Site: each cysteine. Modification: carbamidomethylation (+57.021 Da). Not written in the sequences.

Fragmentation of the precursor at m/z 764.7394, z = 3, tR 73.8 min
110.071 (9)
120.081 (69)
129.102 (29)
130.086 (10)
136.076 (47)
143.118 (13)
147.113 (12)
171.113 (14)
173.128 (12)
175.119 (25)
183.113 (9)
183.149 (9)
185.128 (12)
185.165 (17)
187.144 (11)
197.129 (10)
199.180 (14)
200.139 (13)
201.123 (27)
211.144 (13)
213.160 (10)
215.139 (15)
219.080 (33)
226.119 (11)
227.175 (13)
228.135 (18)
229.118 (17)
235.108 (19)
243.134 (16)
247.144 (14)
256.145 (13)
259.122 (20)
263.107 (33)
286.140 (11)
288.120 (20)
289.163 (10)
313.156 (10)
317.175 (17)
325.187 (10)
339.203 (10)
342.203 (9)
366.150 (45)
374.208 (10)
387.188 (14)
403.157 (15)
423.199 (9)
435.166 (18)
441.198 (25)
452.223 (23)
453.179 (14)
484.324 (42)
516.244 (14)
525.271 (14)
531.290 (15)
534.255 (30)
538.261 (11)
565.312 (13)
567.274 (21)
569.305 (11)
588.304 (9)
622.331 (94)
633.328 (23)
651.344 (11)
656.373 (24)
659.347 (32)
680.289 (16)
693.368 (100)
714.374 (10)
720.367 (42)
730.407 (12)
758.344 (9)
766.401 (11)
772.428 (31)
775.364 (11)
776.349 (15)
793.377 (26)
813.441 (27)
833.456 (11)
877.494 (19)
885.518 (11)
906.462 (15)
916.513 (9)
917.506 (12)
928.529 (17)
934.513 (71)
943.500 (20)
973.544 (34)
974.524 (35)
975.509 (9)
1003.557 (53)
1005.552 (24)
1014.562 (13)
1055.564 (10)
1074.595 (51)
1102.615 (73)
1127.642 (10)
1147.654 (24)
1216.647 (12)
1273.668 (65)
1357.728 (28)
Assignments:
mz,ion
175.119,y(1) +R
289.163,y(3) +GG
452.223,y(4) +Y
565.312,y(5) +I
622.331,y(6) +G
693.368,y(7) +A
877.494,y(9) +LA
934.513,y(10) +G
1005.552,y(11) +A
1102.615,y(12) +P
1216.647,y(14) +GG
1273.668,y(15) +G
680.289,b(6)
793.377,b(7) +I
906.462,b(8) +I
775.364,b(7)-18
776.349,b(7)-17
226.119,int. GPA
228.135,int. IGG
339.203,int. PAGL
342.203,int. DLI
136.076,imm Y
First choice: SNSYDLIIIGGGPAGLAAGIYGGR
P(correct): 0.99
Elemental formula: C102H162N28O32; Mass error: +2.3 ppm; Neutral mass: 2291.196 Da; Stretches of unproven order: S1-L6, L16-A17

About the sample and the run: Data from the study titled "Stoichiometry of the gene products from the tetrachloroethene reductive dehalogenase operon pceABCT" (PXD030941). Digestion was done with trypsin. Data were collected on Orbitrap Exploris 480.